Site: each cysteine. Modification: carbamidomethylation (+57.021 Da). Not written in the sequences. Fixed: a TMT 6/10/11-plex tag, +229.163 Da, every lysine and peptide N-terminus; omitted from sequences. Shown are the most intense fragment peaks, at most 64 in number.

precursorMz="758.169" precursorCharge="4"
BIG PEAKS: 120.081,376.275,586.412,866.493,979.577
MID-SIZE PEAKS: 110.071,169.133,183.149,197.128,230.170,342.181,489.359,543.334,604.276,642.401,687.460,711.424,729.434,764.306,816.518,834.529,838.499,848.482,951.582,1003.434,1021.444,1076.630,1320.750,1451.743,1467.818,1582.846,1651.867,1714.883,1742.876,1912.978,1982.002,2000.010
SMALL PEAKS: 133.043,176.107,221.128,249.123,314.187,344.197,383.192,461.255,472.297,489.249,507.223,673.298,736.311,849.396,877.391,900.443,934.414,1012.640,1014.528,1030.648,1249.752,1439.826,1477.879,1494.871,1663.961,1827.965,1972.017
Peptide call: LEAVSHLPPFFDCLGSPVFTPIK
Estimated confidence: almost certain, 99%
PTMs: only the fixed ones | Molecular formula: C138[13C]8H223N29[15N]2O36S | From protein: Glycolipid transfer protein (GLTP, Q9NZD2) | Species: Homo sapiens | Cleavage: one end was not made by the enzyme | Order not shown by the fragments: L1-E2, P9-F10, L14-G15, P17-V18
Fragment annotation: 376.275 = y1, 489.359 = y2, 586.412 = y3, 687.460 = y4, 834.529 = y5, 1030.648 = y7, 472.297 = b2, 543.334 = b3, 642.401 = b4, 729.434 = b5, 866.493 = b6, 979.577 = b7, 1076.630 = b8, 1320.750 = b10, 1467.818 = b11, 1582.846 = b12, 1742.876 = b13, 1912.978 = b15, 2000.010 = b16, 816.518 = y5-H2O, 1012.640 = y7-H2O, 711.424 = b5-H2O, 848.482 = b6-H2O, 1982.002 = b16-H2O, 838.499 = a6, 951.582 = a7, 1439.826 = a11, 1714.883 = a13, 1972.017 = a16, 169.133 = int(PV-CO), 197.128 = int(PV), 221.128 = int(FT-CO), 249.123 = int(FT), 342.181 = int(PPF), 344.197 = int(PVF), 489.249 = int(PPFF), 507.223 = int(PFFD), 604.276 = int(PPFFD), 764.306 = int(PPFFDC), 110.071 = H immonium, 120.081 = F immonium, 133.043 = C(cam) immonium, 230.170 = cleaved tag

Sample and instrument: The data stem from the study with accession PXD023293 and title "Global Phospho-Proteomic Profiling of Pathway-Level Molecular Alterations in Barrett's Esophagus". The sample derives from Homo sapiens. Proteins were digested with trypsin. MS instrument: Q Exactive HF-X. Fragment peaks have been charge-reduced to 1+ wherever their charge could be determined.